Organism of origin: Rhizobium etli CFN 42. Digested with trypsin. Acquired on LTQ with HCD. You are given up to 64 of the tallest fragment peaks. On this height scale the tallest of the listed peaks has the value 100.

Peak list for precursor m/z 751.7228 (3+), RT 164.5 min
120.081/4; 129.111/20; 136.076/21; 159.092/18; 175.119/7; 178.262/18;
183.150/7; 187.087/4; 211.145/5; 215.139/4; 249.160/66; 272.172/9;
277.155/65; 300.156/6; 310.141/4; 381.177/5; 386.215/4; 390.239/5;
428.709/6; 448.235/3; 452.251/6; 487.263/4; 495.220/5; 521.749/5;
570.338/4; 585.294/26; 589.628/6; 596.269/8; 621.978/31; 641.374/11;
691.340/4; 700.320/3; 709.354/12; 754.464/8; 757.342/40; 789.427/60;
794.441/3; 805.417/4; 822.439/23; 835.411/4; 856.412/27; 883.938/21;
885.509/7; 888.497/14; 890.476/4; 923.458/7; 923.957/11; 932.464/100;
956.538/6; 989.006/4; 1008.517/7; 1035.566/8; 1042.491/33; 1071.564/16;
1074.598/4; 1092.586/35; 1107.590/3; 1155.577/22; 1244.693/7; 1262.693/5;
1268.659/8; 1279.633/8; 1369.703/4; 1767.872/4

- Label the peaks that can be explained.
  y1	175.119
y3	448.235
y4	585.294
y5	700.320
y6	757.342
y7	856.412
y7++	428.709
y8	1042.491
y8++	521.749
y9	1155.577
y10	1268.659
y11	1369.703
y14++	835.411
y15++	883.938
y16++	932.464
y16+++	621.978
y17++	989.006
b2	277.155
b3	390.239
y16-H2O++	923.458
y16-NH3++	923.957
a2	249.160
internal-LP-CO	183.150
internal-LP	211.145
internal-TL	215.139
internal-PPD	310.141
internal-PPDA	381.177
internal-PPDAN	495.220
internal-PPDANT	596.269
imm Y	136.076
imm W	159.092

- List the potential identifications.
  IYLPPDANTLLWVGDHC(+57.02)LR
Match confidence: almost certain
Close rivals: none close